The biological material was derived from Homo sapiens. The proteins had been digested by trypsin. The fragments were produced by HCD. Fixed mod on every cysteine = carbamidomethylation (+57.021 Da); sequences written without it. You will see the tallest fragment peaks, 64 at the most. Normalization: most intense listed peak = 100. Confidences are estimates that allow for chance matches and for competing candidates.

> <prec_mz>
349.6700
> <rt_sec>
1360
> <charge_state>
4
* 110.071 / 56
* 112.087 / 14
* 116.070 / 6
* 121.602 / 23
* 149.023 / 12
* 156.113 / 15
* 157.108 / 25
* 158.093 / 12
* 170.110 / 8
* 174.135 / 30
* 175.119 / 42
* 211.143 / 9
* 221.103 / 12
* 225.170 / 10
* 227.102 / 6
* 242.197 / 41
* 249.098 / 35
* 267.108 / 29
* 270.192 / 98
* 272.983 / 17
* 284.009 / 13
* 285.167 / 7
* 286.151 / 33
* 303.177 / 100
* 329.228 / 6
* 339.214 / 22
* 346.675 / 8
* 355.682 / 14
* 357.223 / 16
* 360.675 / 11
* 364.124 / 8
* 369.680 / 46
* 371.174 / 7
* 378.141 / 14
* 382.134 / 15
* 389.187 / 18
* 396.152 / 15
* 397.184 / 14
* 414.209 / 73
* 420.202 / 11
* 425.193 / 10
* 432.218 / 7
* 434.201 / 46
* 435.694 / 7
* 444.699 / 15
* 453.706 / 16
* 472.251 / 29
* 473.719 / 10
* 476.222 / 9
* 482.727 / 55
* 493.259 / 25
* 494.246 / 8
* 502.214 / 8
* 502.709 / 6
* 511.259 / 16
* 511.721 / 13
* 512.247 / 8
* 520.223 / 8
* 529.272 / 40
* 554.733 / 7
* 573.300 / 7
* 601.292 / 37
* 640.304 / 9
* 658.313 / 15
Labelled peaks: y1 +R (175.12) | y2 +Q (303.18) | y3 +E (432.22) | y4 +P (529.27) | y5 +E (658.31) | y8^2+ +DEH (520.22) | b2 +RL (270.19) | b3 +S (357.22) | b4 +D (472.25) | b5 +E (601.29) | b6^2+ +H (369.68) | b7^2+ +E (434.20) | b8^2+ +P (482.73) | y1-H2O (157.11) | y1-NH3 (158.09) | y2-H2O (285.17) | y2-NH3 (286.15) | y3-H2O (414.21) | y4-H2O (511.26) | y4-NH3 (512.25) | y5-H2O (640.30) | y6-H2O^2+ (389.19) | y7-H2O^2+ (453.71) | y9-H2O^2+ (554.73) | b3-H2O (339.21) | b3-H2O^2+ (170.11) | b6-H2O^2+ (360.68) | b7-H2O^2+ (425.19) | b8-H2O^2+ (473.72) | a2 (242.20) | a3 (329.23) | a5 (573.30) | int(EP) (227.10) | int(EH-H2O) (249.10) | int(EH) (267.11) | int(DEH-H2O) (364.12) | int(EHE-H2O) (378.14) | int(DEH) (382.13) | int(EHE) (396.15) | imm. H (110.07) | imm. R-NH3 (112.09)
Possible peptides:
- RLSDEHEPEQR	0.99
Molecular formula: C56H90N20O22; Theoretical neutral mass: 1394.6539 Da; Share of listed intensity explained: 79%; Bond coverage: 9 of 10; Protein: Lariat debranching enzyme (DBR1, Q9UK59); Taxon: Homo sapiens; Neutral mass: 1394.651 Da